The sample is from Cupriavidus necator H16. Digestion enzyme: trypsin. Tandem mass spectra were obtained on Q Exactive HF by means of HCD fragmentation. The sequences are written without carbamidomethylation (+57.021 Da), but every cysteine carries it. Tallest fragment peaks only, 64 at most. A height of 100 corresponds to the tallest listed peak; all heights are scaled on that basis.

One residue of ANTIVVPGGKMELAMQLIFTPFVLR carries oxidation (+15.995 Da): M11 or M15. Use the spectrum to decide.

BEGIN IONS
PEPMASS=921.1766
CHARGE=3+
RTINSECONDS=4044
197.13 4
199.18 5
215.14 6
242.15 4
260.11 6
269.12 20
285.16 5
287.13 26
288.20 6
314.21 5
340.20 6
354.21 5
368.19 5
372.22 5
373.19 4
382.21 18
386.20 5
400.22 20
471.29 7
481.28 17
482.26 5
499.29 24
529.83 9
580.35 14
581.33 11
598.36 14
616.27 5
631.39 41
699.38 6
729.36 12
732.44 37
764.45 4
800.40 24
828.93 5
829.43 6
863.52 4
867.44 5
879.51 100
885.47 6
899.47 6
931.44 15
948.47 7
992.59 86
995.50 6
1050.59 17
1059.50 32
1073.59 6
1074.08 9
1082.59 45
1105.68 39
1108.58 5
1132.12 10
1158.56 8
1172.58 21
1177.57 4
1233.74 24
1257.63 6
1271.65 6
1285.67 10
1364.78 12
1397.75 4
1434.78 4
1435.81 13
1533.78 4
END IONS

site: M11 | peptide: ANTIVVPGGKM[Oxidation]ELAMQLIFTPFVLR. ion(s): b14++ at 699.38, y11 at 1364.78 and y12 at 1435.81 | fits: M11 | does not fit: M15.

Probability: 0.99
Assigned peaks: internal-VP 197.13 | internal-TI 215.14 | internal-QL 242.15 | internal-MQ 260.11 | b3-H2O 269.12 | b3 287.13 | y2 288.20 | internal-TIV 314.21 | internal-PGGK 340.20 | a4 372.22 | internal-MQL 373.19 | b4-H2O 382.21 | b4 400.22 | a5 471.29 | b5-H2O 481.28 | b5-NH3 482.26 | b5 499.29 | b6-H2O 580.35 | b6-NH3 581.33 | b6 598.36 | internal-PGGKM[Oxidation]E 616.27 | y5 631.39 | b14++ 699.38 | y6 732.44 | b16++ 828.93 | b16++ 13C 829.43 | y7 879.51 | b17++ 885.47 | y8 992.59 | y19-CH4SO++ 1050.59 | y19-H2O++ 1073.59 | y19-NH3++ 1074.08 | y19++ 1082.59 | y9 1105.68 | y20++ 1132.12 | y10 1233.74 | y11 1364.78 | b14 1397.75 | y12 1435.81